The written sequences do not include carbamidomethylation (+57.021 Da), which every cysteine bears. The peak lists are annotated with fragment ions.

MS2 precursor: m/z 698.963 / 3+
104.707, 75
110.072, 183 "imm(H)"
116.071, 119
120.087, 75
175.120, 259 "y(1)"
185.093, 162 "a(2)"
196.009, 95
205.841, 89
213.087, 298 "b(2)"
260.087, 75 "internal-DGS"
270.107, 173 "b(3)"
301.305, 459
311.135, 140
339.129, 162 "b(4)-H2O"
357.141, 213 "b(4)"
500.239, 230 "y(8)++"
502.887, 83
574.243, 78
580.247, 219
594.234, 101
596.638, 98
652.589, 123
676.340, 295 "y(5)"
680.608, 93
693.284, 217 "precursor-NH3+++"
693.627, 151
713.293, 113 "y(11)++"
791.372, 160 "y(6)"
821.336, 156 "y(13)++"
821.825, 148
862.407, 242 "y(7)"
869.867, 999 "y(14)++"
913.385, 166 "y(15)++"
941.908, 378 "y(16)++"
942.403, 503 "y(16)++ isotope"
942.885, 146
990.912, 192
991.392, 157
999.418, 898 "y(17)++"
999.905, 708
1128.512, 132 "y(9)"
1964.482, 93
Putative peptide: PDGSPSECHEHADCVLER (prob. 99%)
PTMs: only the fixed ones
Theoretical neutral mass: 2093.8531 Da
Intensity explained: 64%
Backbone bonds with an ion: 12 of 17
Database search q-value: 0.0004
Measured neutral mass: 2093.867 Da

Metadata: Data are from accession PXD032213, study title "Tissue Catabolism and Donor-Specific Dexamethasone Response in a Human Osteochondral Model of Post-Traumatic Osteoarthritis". The material is from Homo sapiens. Recorded for this sample: material: articular cartilage; clinical group: normal (Collins grade 0-1); treatment: no treatment; time: 21 days culture; medium: low-glucose phenol red-free DMEM. Protease for the digest: trypsin. Spectra were recorded on Q Exactive HF-X using HCD fragmentation.